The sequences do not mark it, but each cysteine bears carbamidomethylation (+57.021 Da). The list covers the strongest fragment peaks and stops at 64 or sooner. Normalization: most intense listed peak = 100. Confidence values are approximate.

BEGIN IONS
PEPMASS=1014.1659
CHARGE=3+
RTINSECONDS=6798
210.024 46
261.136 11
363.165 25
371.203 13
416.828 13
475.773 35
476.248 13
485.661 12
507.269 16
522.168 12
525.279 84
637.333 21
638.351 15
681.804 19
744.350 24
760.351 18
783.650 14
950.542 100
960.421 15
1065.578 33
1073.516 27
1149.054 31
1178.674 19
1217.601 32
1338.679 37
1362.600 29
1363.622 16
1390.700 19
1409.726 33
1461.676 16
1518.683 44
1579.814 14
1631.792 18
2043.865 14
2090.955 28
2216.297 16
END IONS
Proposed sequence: AYQLMHSEISSDVGIACIDPSKLPGHSK [99%]
Modifications: only the fixed ones; Calculated monoisotopic mass: 3039.4794 Da; Error: -1.2 ppm; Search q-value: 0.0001; Observed mass: 3039.476 Da
Assigned peaks:
| m/z | ion |
|---|---|
| 371.203 | y3+ +HSK |
| 525.279 | y5+ +PG |
| 638.351 | y6+ +L |
| 950.542 | y9+ +PSK |
| 475.773 | y9++ |
| 1065.578 | y10+ +D |
| 1178.674 | y11+ +I |
| 1338.679 | y12+ +C |
| 1409.726 | y13+ +A |
| 1579.814 | y15+ +GI |
| 1149.054 | y22++ |
| 1217.601 | y23++ +H |
| 363.165 | b3+ +AYQ |
| 476.248 | b4+ +L |
| 744.350 | b6+ +MH |
| 960.421 | b8+ +SE |
| 1073.516 | b9+ +I |
| 1362.600 | b12+ +SSD |
| 681.804 | b12++ |
| 1461.676 | b13+ +V |
| 1518.683 | b14+ +G |
| 1631.792 | b15+ +I |
| 2090.955 | b19+ |
| 507.269 | y5-H2O+ |

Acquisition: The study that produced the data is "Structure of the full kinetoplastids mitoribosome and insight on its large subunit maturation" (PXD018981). The study covers Leishmania tarentolae and Trypanosoma cruzi cruzi. enzyme=trypsin. Mass spectrometer used: Q Exactive.